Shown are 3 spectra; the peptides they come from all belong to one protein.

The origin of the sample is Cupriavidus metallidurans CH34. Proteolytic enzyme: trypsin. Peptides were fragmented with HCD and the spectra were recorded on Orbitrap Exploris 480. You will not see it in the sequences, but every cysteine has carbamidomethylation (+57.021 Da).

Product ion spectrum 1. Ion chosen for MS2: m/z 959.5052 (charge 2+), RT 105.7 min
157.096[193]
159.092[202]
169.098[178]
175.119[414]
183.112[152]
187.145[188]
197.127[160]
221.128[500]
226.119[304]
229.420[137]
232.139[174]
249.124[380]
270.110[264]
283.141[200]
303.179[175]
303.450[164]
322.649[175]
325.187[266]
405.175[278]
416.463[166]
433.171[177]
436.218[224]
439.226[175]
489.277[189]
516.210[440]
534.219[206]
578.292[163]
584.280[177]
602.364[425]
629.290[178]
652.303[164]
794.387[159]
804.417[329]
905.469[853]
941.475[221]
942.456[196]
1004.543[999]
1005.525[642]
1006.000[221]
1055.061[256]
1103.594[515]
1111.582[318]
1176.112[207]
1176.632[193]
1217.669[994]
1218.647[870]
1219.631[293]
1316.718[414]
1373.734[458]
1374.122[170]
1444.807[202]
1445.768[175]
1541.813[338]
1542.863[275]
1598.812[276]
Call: TFAGPAGVNVVTSDISVAGR
Assignment confidence: confident
Could also be: none
Annotated peaks:
175.119,y1
232.139,y2
303.179,y3
489.277,y5
602.364,y6
804.417,y8
905.469,y9
1004.543,y10
1103.594,y11
1217.669,y12
1316.718,y13
1373.734,y14
1541.813,y16
249.124,b2
584.280,b7-18
1598.812,b17-17
221.128,a2
157.096,internal GV
169.098,internal PA
226.119,internal AGP
283.141,internal GPAG
325.187,internal PAGV

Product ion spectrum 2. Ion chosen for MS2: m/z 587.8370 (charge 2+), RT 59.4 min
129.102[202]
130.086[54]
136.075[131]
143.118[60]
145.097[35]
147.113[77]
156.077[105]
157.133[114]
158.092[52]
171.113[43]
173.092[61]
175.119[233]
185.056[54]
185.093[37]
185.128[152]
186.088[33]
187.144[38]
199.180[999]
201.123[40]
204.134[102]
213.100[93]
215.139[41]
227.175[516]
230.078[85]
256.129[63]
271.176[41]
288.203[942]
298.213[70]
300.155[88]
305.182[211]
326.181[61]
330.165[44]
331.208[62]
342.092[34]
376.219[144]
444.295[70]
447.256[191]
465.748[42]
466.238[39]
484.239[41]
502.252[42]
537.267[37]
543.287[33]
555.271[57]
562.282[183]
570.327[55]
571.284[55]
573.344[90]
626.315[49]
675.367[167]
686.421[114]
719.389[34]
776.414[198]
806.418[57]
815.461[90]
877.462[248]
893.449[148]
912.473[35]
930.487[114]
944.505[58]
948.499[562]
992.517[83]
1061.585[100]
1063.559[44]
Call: ILATTLDAATGK
Assignment confidence: confident
Could also be: none
Annotated peaks:
147.113,y1
204.134,y2
305.182,y3
376.219,y4
447.256,y5
562.282,y6
675.367,y7
776.414,y8
877.462,y9
948.499,y10
1061.585,y11
227.175,b2
298.213,b3
129.102,y1-18
130.086,y1-17
930.487,y10-18
465.748,y10-18^2
466.238,y10-17^2
199.180,a2
145.097,internal AT-28
173.092,internal AT
187.144,internal TL-28
215.139,internal TL
300.155,internal LDA
330.165,internal TLD
Probably co-isolated: IAVSSTMGVGVR/2 at m/z 588.82, with y1 175.119, b2 185.128, y3 331.208, y7 719.389, y8 806.418, y9 893.449, y10 992.517, y11 1063.559

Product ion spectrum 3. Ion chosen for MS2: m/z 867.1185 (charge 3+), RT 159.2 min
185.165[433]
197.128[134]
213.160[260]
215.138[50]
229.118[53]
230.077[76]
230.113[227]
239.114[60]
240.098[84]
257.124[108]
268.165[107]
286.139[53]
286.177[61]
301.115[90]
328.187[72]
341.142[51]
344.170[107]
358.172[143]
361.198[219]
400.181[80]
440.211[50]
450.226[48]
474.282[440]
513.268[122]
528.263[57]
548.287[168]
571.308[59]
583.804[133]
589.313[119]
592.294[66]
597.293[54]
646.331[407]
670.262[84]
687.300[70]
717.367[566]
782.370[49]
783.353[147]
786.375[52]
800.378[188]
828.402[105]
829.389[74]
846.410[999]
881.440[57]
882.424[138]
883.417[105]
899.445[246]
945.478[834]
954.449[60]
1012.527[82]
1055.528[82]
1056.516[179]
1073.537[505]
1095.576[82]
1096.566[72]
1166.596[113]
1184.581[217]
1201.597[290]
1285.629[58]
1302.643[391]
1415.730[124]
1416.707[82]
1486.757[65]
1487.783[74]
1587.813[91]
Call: IVDNATGEVLTALTQQVEAGDIWR
Assignment confidence: confident
Could also be: none
Annotated peaks:
361.198,y2
474.282,y3
589.313,y4
646.331,y5
717.367,y6
846.410,y7
945.478,y8
1073.537,y9
1201.597,y10
1302.643,y11
1415.730,y12
1486.757,y13
1587.813,y14
213.160,b2
328.187,b3
513.268,b5
800.378,b8
899.445,b9
1012.527,b10
344.170,y2-17
828.402,y7-18
829.389,y7-17
1055.528,y9-18
1056.516,y9-17
528.263,y9-18^2
592.294,y10-18^2
597.293,b6-17
782.370,b8-18
783.353,b8-17
881.440,b9-18
882.424,b9-17
1095.576,b11-18
1166.596,b12-18
185.165,a2
197.128,internal LT-18
215.138,internal LT
229.118,internal EV
230.077,internal DN
230.113,internal TQ
257.124,internal QQ
268.165,internal LTA-18
286.139,internal GEV
286.177,internal LTA
301.115,internal DNA
358.172,internal TQQ
400.181,internal VDNA

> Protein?
Isocitrate dehydrogenase [NADP] (icdA, Q1LGX5).

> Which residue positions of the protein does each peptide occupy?
TFAGPAGVNVVTSDISVAGR (30-49), IVDNATGEVLTALTQQVEAGDIWR (439-462), ILATTLDAATGK (633-644).

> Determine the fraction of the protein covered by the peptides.
They cover 56 of 747 residues (7%).